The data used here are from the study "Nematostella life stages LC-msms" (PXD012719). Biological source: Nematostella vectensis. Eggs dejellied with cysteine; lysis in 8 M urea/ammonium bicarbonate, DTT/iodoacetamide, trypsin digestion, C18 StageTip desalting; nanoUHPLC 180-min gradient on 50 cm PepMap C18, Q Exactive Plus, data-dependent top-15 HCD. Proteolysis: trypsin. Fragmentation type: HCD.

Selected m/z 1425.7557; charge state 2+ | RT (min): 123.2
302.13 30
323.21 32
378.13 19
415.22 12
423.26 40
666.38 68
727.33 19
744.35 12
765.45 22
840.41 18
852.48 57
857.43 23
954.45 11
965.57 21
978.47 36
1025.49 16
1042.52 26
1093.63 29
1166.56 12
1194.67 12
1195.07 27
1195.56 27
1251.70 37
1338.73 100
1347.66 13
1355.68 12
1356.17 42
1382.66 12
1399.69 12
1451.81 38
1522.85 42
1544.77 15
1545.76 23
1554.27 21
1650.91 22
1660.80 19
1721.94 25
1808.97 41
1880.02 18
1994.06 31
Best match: SDVITNNLNASAQAISGTGALSVGSVYLK (confidence 0.90)
PTMs: none; Theoretical neutral mass: 2849.4771 Da; Precursor mass error: +6.9 ppm; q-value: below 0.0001; Organism: Nematostella vectensis; Neutral mass: 2849.497 Da; Order not shown by the fragments: S1-V3, T5-N7, G19-A20, G24-V26, Y27-K29
Annotation: b3 302.13; b4 415.22; y3 423.26; y6 666.38; b7-NH3 727.33; b7 744.35; y7 765.45; b8-NH3 840.41; y8 852.48; b8 857.43; b9-NH3 954.45; y9 965.57; b10-NH3 1025.49; b10 1042.52; y11 1093.63; y12 1194.67; y13 1251.70; y14 1338.73; b14-NH3 1382.66; b14 1399.69; y15 1451.81; y16 1522.85; y17 1650.91; y18 1721.94; y19 1808.97; y20 1880.02; y21 1994.06